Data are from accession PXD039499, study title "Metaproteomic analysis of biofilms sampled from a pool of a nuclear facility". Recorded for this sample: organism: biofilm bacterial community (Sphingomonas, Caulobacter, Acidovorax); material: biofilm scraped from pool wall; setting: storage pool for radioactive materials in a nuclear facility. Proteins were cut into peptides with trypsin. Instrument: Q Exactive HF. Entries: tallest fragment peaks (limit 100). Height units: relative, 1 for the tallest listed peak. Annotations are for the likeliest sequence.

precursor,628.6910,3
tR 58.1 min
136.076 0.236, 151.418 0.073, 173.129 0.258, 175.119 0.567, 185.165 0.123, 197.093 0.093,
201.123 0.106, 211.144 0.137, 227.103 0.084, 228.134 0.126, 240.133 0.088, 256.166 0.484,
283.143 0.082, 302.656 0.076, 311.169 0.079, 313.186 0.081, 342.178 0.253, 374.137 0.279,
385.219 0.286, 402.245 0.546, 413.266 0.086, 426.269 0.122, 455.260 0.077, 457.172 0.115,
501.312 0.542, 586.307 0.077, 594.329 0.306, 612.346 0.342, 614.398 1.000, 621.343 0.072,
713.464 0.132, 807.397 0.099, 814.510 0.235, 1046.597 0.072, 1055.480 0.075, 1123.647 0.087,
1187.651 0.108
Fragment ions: 175.119 (y1 +R), 402.245 (y4 +GGL), 501.312 (y5 +V), 614.398 (y6 +L), 713.464 (y7 +V), 814.510 (y8 +T), 1187.651 (y11 +PEM[+15.9949]), 594.329 (y11^2), 256.166 (b3 +AAL), 426.269 (b5 +LG), 385.219 (y4-NH3), 1123.647 (y11-CH4SO), 173.129 (int LS-CO), 201.123 (int LS), 227.103 (int PE), 228.134 (int GGL), 374.137 (int PEM[+15.9949])
Best match: AALLGLSAPEM[+15.9949]TVLVGGLR 0.99
Bonds covered: 9 of 18; Neutral mass: 1883.051 Da